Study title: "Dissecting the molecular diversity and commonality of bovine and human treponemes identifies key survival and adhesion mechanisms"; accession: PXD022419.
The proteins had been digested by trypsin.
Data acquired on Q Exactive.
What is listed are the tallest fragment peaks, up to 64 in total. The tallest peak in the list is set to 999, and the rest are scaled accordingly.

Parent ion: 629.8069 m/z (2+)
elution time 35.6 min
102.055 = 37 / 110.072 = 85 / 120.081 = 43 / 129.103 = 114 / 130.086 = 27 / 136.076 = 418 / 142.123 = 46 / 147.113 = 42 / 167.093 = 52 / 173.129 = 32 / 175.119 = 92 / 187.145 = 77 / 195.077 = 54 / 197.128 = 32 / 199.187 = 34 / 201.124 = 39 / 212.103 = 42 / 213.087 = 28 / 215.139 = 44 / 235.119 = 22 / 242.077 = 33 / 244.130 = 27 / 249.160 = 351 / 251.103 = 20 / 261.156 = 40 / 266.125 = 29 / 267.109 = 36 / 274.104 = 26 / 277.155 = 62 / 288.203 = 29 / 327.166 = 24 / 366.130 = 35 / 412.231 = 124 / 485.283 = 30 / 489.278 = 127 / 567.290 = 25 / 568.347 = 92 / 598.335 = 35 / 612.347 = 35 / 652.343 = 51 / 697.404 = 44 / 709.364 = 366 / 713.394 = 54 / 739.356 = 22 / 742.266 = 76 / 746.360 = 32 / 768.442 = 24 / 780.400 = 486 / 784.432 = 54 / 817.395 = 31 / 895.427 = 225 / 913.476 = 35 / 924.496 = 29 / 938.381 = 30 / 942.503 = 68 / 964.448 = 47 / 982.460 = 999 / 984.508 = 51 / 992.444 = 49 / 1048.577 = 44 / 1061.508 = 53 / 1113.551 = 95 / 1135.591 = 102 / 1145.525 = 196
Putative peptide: IYSDAGYGSGIR
Confidence in the match: 99%
PTMs: none; Calculated mass: 1257.5990 Da; Mass error: +0.2 ppm; Explained intensity: 61%; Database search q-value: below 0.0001; Protein match: Uncharacterized protein (FUT82_16970, A0A0B7GX21); Location: 118-129; Observed mass: 1257.599 Da; Residues whose order the peaks leave open: G8-G10
Peak labels:
102.055 = 37 <?> / 110.072 = 85 <?> / 120.081 = 43 <?> / 129.103 = 114 <?> / 130.086 = 27 <?> / 136.076 = 418 <imm. Y> / 142.123 = 46 <?> / 147.113 = 42 <?> / 167.093 = 52 <?> / 173.129 = 32 <?> / 175.119 = 92 <y1> / 187.145 = 77 <?> / 195.077 = 54 <?> / 197.128 = 32 <?> / 199.187 = 34 <?> / 201.124 = 39 <?> / 212.103 = 42 <?> / 213.087 = 28 <?> / 215.139 = 44 <?> / 235.119 = 22 <?> / 242.077 = 33 <?> / 244.130 = 27 <?> / 249.160 = 351 <a2> / 251.103 = 20 <internal YS> / 261.156 = 40 <?> / 266.125 = 29 <?> / 267.109 = 36 <?> / 274.104 = 26 <internal SDA> / 277.155 = 62 <b2> / 288.203 = 29 <y2> / 327.166 = 24 <?> / 366.130 = 35 <internal YSD> / 412.231 = 124 <?> / 485.283 = 30 <?> / 489.278 = 127 <y5> / 567.290 = 25 <?> / 568.347 = 92 <?> / 598.335 = 35 <?> / 612.347 = 35 <?> / 652.343 = 51 <y6> / 697.404 = 44 <?> / 709.364 = 366 <y7> / 713.394 = 54 <?> / 739.356 = 22 <?> / 742.266 = 76 <?> / 746.360 = 32 <?> / 768.442 = 24 <?> / 780.400 = 486 <y8> / 784.432 = 54 <?> / 817.395 = 31 <?> / 895.427 = 225 <y9> / 913.476 = 35 <?> / 924.496 = 29 <?> / 938.381 = 30 <?> / 942.503 = 68 <?> / 964.448 = 47 <y10-H2O> / 982.460 = 999 <y10> / 984.508 = 51 <?> / 992.444 = 49 <?> / 1048.577 = 44 <?> / 1061.508 = 53 <?> / 1113.551 = 95 <?> / 1135.591 = 102 <?> / 1145.525 = 196 <y11>
Likely co-fragmented peptide: HEESGSDITIAC(+57.02)TPVNR [z=3] - b2 267.109, y4 485.283, b7 742.266, y6 746.360, y7 817.395